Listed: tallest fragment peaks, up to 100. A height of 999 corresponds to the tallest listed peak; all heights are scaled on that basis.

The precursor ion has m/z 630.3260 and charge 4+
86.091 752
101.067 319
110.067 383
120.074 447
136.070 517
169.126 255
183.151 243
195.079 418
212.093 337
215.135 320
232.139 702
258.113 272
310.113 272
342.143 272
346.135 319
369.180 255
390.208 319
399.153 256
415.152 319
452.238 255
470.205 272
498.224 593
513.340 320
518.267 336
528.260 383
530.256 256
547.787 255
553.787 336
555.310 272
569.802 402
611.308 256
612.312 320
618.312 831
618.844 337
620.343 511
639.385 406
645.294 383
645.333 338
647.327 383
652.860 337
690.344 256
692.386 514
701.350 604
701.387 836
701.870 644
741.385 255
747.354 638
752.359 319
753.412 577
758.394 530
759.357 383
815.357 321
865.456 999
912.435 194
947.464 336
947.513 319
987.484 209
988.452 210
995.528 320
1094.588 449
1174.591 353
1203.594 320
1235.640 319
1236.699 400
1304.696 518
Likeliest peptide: (pyro)-QYASLTGTQALPPLFSLGYHQSR
Chance of being right: 90%
Modifications: cyclisation to pyroglutamate on the N-terminus | Organism: Homo sapiens | Residues the ladder does not order: Q1-A3, S4-P12, P13-F15, S16-L17, Y19-H20, Q21-R23
Annotation:
390.21 y3
690.34 y5
747.35 y6
947.46 y8
1304.70 y11
346.14 b3

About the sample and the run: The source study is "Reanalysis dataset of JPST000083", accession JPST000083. organism=Homo sapiens. Experimental condition: strain: 414C2 induced pluripotent stem cell line; material: cells. Protease used: trypsin. The experiment used TripleTOF 5600 as its mass spectrometer.